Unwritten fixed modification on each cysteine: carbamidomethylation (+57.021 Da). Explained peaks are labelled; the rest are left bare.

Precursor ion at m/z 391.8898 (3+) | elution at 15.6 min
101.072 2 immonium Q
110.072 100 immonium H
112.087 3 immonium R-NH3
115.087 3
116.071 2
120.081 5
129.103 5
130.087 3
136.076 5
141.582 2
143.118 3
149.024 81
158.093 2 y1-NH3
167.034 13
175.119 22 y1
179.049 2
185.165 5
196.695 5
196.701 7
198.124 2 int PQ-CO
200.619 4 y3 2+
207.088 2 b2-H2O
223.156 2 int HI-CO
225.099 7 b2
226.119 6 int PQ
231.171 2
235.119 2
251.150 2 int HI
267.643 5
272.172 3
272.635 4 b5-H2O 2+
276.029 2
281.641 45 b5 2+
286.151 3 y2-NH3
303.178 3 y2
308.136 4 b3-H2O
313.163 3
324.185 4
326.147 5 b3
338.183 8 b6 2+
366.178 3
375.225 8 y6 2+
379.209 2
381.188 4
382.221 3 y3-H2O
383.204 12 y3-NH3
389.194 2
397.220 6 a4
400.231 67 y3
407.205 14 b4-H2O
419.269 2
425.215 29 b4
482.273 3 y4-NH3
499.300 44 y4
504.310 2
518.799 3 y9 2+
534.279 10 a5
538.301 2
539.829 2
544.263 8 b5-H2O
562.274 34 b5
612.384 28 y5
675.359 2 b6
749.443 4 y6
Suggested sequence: HSTVHIVPQR - 99%
Formula: C51H84N18O14
Theoretical neutral mass: 1172.6414 Da
Intensity explained: 74%
Cleavages seen: 9 of 9
Species: Homo sapiens
Precursor neutral mass: 1172.648 Da
Residues the ladder does not order: none

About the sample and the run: The analysed material came from Homo sapiens. Recorded for this sample: strain: HEK293; material: cells; fraction: 08. The proteins underwent trypsin digestion. The peptide ions were fragmented by HCD.